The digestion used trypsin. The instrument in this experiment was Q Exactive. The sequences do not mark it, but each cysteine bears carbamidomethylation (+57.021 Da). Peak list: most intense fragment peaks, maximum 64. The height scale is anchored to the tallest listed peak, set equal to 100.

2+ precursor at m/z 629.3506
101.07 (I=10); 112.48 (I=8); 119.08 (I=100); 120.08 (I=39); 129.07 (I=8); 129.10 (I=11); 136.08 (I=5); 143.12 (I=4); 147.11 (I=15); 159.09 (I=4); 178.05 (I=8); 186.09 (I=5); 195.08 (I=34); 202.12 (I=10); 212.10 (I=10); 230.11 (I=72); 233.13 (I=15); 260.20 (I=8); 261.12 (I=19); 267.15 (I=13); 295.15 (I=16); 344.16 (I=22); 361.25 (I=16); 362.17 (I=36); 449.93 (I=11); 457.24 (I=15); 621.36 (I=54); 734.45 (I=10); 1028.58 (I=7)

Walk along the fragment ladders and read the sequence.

Precursor m/z 629.3506, charge 2+, neutral mass 1256.687 Da.

y fragments, read from the C-terminus, starting with one water and one proton (19.018):
y1 147.11: +128.09 = K
y2 260.20: +113.09 = L/I
y3 361.25: +101.05 = T
y5 621.36: +260.11 = a mass that would fit L/I + M(+15.99), or P + Y
y6 734.45: +113.09 = L/I
y8 1028.58: +294.13 = maybe F + F
Last y ion to whole peptide (MH+): 229.11 = a mass that would fit Q + T

Together the steps give [gap 229.11][gap 294.13]L[gap 260.11]TLK, with each open stretch written as its mass. L is written for L/I.

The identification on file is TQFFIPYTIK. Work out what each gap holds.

TQ weighs 229.106, for the gap of 229.11.
FF weighs 294.137, for the gap of 294.13.
PY weighs 260.116, for the gap of 260.11.
Total: 1256.681 Da calculated, 1256.687 Da from the precursor.

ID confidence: 0.99
Fragment annotation: immonium Q at 101.07; immonium F at 120.08; y1-H2O+ at 129.10; immonium Y at 136.08; y1+ at 147.11; a2+ at 202.12; b2-H2O+ at 212.10; b2+ at 230.11; int(PY-CO) at 233.13; y2+ at 260.20; int(PY) at 261.12; int(FF-CO) at 267.15; int(FF) at 295.15; int(PYT-H2O) at 344.16; y3+ at 361.25; int(PYT) at 362.17; y5+ at 621.36; y6+ at 734.45; y8+ at 1028.58